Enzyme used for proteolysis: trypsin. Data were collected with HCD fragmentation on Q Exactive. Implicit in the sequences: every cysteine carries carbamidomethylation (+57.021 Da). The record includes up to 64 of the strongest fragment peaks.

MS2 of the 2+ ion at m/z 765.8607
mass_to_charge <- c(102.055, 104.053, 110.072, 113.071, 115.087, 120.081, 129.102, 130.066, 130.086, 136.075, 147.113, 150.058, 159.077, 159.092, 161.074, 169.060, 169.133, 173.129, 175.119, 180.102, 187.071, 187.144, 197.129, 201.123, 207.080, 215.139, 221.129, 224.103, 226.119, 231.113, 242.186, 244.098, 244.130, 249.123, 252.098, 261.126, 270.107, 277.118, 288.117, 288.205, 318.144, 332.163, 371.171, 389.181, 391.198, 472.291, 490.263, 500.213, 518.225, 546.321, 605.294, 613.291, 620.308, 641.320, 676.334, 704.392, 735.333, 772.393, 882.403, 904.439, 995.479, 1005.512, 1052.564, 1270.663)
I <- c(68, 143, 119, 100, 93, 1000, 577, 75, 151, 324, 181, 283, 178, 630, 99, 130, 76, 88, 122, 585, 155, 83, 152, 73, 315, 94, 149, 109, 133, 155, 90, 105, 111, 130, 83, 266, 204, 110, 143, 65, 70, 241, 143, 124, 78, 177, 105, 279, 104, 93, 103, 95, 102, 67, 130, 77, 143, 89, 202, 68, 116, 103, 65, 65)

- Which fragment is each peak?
  150.06 (y(1) +M), 207.08 (y(2) +G), 620.31 (y(6)), 735.33 (y(7) +D), 882.40 (y(8) +F), 995.48 (y(9) +L), 187.07 (b(2) +EG), 288.12 (b(3) +T), 613.29 (y(11)-H2O 2+), 169.06 (b(2)-H2O), 270.11 (b(3)-H2O), 518.23 (b(5)-H2O), 102.06 (a(1)), 159.08 (a(2)), 391.20 (internal FDK), 490.26 (internal FDKV), 104.05 (imm M), 120.08 (imm F)

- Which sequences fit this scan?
  #1 EGTFTLFDKVDAGM (prob. 99%)

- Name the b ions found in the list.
  b2 and b3.

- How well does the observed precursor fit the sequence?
  From the calculated m/z, 765.8609, an error of -0.2 ppm follows.